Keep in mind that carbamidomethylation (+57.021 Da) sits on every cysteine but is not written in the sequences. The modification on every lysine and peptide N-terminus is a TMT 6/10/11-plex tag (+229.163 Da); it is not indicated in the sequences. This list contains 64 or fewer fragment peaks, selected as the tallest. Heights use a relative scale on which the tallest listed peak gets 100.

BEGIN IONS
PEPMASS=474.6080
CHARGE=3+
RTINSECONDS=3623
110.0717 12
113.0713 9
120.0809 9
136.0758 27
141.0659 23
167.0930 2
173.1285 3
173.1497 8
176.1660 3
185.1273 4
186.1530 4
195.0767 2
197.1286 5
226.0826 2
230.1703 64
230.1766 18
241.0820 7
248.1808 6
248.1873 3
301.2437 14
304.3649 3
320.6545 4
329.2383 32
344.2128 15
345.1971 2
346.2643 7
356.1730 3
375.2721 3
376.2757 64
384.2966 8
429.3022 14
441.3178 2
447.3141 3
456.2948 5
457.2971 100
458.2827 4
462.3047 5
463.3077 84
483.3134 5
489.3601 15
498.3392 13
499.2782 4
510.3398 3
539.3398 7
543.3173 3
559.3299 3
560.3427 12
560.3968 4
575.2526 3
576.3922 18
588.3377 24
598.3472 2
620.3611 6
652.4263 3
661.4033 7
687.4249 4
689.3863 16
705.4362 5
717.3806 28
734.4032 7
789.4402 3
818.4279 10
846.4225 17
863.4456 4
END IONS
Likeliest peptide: VQMEELSK
Confidence: near certain
Mods: only the fixed ones
Monoisotopic mass: 1420.8001 Da
Precursor mass error: +1.4 ppm
Bond coverage: 7 of 7
Protein match: Plectin (PLEC, Q15149)
Protein positions: 2372-2379
Organism: Homo sapiens
Observed mass: 1420.802 Da
Residues the ladder does not order: none
Interpreted peaks:
230.1703: intact tag
301.2437: a1
329.2383: b1
344.2128: y4-18^2
376.2757: y1
429.3022: a2
457.2971: b2
463.3077: y2
560.3427: a3
576.3922: y3
588.3377: b3
687.4249: y4-18
689.3863: a4
705.4362: y4
717.3806: b4
818.4279: a5
846.4225: b5

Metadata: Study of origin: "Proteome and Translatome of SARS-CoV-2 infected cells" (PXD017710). The biological material was derived from Homo sapiens. Sample conditions: run type: fraction series; material: cells; fraction: 4. Proteolytic enzyme: trypsin. Acquisition: HCD on Q Exactive HF.